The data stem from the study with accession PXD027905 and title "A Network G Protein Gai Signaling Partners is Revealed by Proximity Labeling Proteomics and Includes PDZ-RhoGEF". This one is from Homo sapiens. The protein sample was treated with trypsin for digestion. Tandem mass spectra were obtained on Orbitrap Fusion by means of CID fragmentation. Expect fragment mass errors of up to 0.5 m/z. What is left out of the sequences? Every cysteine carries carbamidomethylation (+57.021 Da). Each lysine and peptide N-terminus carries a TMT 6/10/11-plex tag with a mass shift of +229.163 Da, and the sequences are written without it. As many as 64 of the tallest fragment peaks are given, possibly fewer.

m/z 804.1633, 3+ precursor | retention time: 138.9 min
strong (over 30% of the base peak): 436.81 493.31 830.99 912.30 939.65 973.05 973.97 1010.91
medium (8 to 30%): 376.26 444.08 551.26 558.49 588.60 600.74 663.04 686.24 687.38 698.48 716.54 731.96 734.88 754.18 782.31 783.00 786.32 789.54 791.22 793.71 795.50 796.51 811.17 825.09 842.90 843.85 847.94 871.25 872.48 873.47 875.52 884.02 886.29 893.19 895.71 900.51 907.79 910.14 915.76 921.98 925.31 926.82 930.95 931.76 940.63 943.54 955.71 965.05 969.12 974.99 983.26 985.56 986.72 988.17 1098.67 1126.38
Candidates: {"NTLKPSPQAWLQLVK": 0.98}
Formula: C104[13C]12H191N24[15N]3O27 | Calculated monoisotopic mass: 2409.4716 Da | Backbone bonds with an ion: 5 of 14 | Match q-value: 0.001 | Source protein: E3 ubiquitin-protein ligase RNF213 (RNF213, Q63HN8) | Position in protein: 3873-3887 | Organism: Homo sapiens | Observed mass: 2409.468 Da | Residues the ladder does not order: N1-L3, K4-Q8, A9-L11, L13-V14
Fragment annotation: y1 (376.26), b3 (558.49), y3 (588.60), b8^2+ (663.04), b9^2+ or y4-H2O (698.48), y4 (716.54), b11^2+ (847.94), b12^2+ (912.30)